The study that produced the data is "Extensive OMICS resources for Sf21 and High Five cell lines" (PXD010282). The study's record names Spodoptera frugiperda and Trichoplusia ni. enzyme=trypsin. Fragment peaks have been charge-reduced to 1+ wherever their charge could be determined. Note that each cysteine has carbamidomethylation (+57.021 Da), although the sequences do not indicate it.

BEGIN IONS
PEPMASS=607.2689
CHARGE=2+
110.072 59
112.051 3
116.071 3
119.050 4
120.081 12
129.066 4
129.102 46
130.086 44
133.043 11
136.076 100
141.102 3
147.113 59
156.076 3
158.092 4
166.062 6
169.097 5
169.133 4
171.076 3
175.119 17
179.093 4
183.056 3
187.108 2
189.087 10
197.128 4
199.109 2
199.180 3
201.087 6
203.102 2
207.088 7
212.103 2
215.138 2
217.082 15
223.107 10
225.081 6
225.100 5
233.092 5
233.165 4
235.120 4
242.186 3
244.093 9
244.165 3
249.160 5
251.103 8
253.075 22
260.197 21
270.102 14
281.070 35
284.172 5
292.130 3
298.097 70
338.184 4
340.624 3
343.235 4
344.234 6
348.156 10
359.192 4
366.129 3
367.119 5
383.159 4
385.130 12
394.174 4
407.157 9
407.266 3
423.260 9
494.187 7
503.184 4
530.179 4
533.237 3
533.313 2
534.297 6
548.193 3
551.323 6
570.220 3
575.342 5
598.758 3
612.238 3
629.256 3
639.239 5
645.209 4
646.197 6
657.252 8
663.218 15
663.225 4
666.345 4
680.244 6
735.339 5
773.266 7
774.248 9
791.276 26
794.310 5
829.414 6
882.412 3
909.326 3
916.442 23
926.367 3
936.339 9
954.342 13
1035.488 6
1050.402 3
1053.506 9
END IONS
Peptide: CHSYDQYIK - 99%
Modifications: only the fixed ones | Cleavages seen: 8 of 8 | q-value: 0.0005
Peak assignments: 110.072 (immonium H), 129.102 (y1-H2O), 130.086 (y1-NH3), 133.043 (a1), 136.076 (immonium Y), 147.113 (y1), 207.088 (int. HS-H2O), 223.107 (int. SY-CO), 225.100 (int. HS), 233.092 (int. SY-H2O), 242.186 (y2-H2O), 244.093 (int. DQ), 251.103 (int. SY), 260.197 (y2), 270.102 (a2), 292.130 (int. QY), 298.097 (b2), 366.129 (int. SYD), 367.119 (b3-H2O), 385.130 (b3), 407.157 (int. YDQ), 423.260 (y3), 494.187 (int. SYDQ), 530.179 (b4-H2O), 534.297 (y4-NH3), 548.193 (b4), 551.323 (y4), 570.220 (int. YDQY), 598.758 (prec-NH3++), 645.209 (b5-H2O), 663.218 (b5), 666.345 (y5), 773.266 (b6-H2O), 774.248 (b6-NH3), 791.276 (b6), 829.414 (y6), 916.442 (y7), 936.339 (b7-H2O), 954.342 (b7), 1035.488 (y8-H2O), 1050.402 (b8-NH3), 1053.506 (y8)